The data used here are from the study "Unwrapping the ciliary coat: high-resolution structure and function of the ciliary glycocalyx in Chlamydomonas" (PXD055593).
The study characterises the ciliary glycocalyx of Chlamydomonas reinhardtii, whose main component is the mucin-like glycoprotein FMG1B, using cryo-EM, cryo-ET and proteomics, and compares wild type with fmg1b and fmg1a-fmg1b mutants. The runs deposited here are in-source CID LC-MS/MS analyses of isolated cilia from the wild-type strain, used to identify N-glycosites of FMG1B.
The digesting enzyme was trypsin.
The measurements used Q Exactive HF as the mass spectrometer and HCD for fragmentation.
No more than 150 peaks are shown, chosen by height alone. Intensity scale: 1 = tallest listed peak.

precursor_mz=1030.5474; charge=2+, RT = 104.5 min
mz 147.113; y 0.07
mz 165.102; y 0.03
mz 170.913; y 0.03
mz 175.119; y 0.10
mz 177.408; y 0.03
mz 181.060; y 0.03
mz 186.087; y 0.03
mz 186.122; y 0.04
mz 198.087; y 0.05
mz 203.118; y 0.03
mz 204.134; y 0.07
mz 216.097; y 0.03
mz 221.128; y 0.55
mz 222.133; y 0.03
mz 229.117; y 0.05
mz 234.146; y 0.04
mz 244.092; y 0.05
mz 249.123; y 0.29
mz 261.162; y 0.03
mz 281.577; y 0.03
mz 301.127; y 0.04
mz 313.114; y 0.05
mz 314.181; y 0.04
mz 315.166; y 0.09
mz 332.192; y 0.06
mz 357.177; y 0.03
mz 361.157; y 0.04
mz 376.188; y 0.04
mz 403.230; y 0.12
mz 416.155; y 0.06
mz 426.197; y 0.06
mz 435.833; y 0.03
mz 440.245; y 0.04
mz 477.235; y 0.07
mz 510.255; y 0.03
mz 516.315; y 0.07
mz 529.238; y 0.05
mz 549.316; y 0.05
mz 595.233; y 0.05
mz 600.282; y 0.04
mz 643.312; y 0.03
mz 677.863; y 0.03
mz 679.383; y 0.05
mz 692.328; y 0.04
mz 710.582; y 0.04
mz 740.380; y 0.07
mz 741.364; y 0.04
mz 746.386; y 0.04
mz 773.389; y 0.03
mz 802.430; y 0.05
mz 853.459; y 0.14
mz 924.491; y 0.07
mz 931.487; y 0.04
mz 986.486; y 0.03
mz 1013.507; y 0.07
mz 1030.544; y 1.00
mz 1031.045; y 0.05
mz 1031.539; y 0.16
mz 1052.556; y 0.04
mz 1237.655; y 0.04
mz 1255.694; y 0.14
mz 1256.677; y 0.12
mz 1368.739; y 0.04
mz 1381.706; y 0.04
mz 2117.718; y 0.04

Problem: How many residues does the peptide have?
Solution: The peptide is 18 residues long.

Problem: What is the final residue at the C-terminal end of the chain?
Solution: K, that is, lysine.

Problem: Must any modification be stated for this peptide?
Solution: None.

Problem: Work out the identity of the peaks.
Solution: y1 +K = 147.113 | y2 +G = 204.134 | y3 +Q = 332.192 | y4 +A = 403.230 | y5 +L = 516.315 | y6 +Y = 679.383 | y11 = 1255.694 | b2 +TF = 249.123 | b4 +LD = 477.235 | b6 +QS = 692.328 | b12 = 1381.706 | y2-H2O = 186.122 | y3-H2O = 314.181 | y3-NH3 = 315.166 | y11-H2O = 1237.655 | a2 = 221.128 | precursor^2 = 1030.544 | QG internal = 186.087 | QS-H2O internal = 198.087 | QS internal = 216.097 | LD internal = 229.117 | DQ internal = 244.092 | FL internal = 261.162 | HY internal = 301.127 | LDQ internal = 357.177 | FLD internal = 376.188 | DHY internal = 416.155 | DHYL internal = 529.238 | a2 iso1 = 222.133 | precursor^2 iso1 = 1031.045

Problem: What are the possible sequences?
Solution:
1. TFLDQSLPVKDHYLAQGK (confident)

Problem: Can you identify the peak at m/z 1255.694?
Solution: Peak m/z 1255.694 -> y11: the last 11 residues (PVKDHYLAQGK), charge 1+.

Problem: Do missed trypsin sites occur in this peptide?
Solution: 1 missed, following K10.

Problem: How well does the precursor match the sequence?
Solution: Since the calculated m/z is 1030.5442, the error works out to +3.1 ppm.

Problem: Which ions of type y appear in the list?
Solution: y1, y2, y3, y4, y5, y6 and y11.